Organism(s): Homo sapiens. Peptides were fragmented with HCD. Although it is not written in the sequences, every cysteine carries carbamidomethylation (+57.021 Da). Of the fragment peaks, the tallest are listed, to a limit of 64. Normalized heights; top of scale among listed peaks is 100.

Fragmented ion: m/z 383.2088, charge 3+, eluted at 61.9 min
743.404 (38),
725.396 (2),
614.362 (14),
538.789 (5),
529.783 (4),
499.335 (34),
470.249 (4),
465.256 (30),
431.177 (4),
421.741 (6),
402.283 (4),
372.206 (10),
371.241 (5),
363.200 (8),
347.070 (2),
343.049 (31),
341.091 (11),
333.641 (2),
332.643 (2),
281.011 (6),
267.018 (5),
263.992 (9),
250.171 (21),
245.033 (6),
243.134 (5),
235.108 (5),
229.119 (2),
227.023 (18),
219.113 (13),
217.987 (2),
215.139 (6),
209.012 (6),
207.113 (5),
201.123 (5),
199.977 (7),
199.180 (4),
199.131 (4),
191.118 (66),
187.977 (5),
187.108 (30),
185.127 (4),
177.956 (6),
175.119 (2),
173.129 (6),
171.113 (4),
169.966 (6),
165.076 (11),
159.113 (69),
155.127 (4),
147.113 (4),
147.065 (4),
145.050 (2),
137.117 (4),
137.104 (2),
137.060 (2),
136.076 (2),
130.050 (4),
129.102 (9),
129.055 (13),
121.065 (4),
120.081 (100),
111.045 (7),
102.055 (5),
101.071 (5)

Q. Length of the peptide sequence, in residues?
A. It has 10 residues.

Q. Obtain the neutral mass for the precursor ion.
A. Multiplying (m/z − 1.00728) by 3 gives a neutral mass of 1146.605 Da.

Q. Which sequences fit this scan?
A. AFSVEDPVRK (prob. 99%)

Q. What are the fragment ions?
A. imm(E) = 102.055; imm(F) = 120.081; y1-H2O = 129.102; y1 = 147.113; internal SV-CO = 159.113; internal SV = 187.108; a2 = 191.118; internal VE-CO = 201.123; internal FS-CO = 207.113; b2 = 219.113; internal VE = 229.119; internal FS = 235.108; y4²⁺ = 250.171; y6-H2O²⁺ = 363.200; y6²⁺ = 372.206; y3 = 402.283; y7²⁺ = 421.741; internal SVED = 431.177; y8²⁺ = 465.256; y4 = 499.335; y9-H2O²⁺ = 529.783; y9²⁺ = 538.789; y5 = 614.362; y6-H2O = 725.396; y6 = 743.404